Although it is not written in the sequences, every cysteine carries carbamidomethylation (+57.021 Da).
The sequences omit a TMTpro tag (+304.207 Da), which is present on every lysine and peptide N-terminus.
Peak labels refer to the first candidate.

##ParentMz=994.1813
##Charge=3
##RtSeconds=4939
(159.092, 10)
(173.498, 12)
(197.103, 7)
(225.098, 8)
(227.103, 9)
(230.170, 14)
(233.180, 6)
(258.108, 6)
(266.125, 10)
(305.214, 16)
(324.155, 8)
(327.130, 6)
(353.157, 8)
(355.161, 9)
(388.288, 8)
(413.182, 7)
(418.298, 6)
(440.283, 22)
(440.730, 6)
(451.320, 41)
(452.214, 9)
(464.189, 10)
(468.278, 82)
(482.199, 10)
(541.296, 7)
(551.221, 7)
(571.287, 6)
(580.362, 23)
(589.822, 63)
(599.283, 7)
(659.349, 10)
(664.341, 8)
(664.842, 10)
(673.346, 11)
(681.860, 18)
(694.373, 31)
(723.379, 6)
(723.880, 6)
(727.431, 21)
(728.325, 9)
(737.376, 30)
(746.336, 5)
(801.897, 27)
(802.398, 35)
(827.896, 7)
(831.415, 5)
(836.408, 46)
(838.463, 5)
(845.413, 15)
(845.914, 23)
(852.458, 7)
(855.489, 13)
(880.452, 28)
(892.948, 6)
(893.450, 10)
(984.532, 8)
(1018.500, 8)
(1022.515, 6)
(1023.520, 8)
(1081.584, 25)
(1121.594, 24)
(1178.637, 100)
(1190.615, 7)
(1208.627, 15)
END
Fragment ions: y1 +K 451.320; y2 +E 580.362; y3 +F 727.431; y4 +Q 855.489; y5 +E 984.532; y6 +P 1081.584; y6^2+ 541.296; y7 +P 1178.637; y7^2+ 589.822; b1 +Y 468.278; b3 +PE 694.373; b4 +W 880.452; b6 +LQ 1121.594; b7 +S 1208.627; b8^2+ +H 673.346; b9^2+ +Q 737.376; b10^2+ +E 801.897; b11^2+ +S 845.413; y4-NH3 838.463; b7-H2O 1190.615; b8-H2O^2+ 664.341; b11-H2O^2+ 836.408; b12-H2O^2+ 892.948; b12-NH3^2+ 893.450; a1 440.283; a4 852.458; internal SH-CO 197.103; internal SH 225.098; internal PE 227.103; internal QE 258.108; internal HQ 266.125; internal PPE 324.155; internal QSH 353.157; internal PEQ 355.161; internal PEW 413.182; internal PPEQ 452.214; internal SHQE 482.199; internal PPEQF 599.283; internal PPEQFE 728.325; immonium W 159.092; cleaved tag 305.214; b8-H2O^2+ M+1 664.842; b10^2+ M+1 802.398; b11^2+ M+1 845.914
Sequence: YPEWLQSHQESIPPEQFEK - 99%
Molecular formula: C125[13C]14H204N28[15N]4O40; Monoisotopic mass: 2979.5264 Da; Precursor mass error: -1.4 ppm; Matched intensity: 85%; Bond coverage: 16 of 18; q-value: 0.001

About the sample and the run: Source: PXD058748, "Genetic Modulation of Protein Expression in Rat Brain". Source organism: Rattus norvegicus. Experimental condition: material: whole brain. Cleaved with trypsin. The mass spectrometer used was Orbitrap Fusion, with HCD as the fragmentation method.